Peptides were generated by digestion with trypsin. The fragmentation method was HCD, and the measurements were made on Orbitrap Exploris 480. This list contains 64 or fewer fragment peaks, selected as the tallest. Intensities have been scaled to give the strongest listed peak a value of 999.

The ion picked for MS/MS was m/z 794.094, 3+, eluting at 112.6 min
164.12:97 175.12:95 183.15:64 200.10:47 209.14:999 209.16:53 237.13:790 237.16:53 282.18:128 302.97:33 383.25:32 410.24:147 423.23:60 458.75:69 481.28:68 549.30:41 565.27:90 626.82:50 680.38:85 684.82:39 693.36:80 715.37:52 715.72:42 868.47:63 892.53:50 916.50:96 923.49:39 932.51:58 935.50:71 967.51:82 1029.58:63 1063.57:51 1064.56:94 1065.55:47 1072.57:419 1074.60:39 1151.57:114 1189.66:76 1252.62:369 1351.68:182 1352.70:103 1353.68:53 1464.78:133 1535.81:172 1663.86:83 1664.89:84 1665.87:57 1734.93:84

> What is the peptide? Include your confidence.
HVPLAQAQALVTSELEKFQDR [confident, 99%]

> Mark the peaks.
175.12,y(1)
200.10,internal AQ
209.14,a(2)
237.13,b(2)
282.18,internal PLA
410.24,internal PLAQ
423.23,b(8)++
458.75,b(9)++
481.28,internal PLAQA
565.27,y(4)
626.82,y(10)++
693.36,y(5)
916.50,b(9)
935.50,y(7)
967.51,y(17)++
1029.58,b(10)
1063.57,y(19)-H2O++
1072.57,y(19)++
1151.57,y(9)
1252.62,y(10)
1351.68,y(11)
1464.78,y(12)
1535.81,y(13)
1663.86,y(14)
1734.93,y(15)

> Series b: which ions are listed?
b2, b8, b9 and b10.

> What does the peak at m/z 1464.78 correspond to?
m/z 1464.78, ion y(12), the last 12 residues (LVTSELEKFQDR), charge 1+.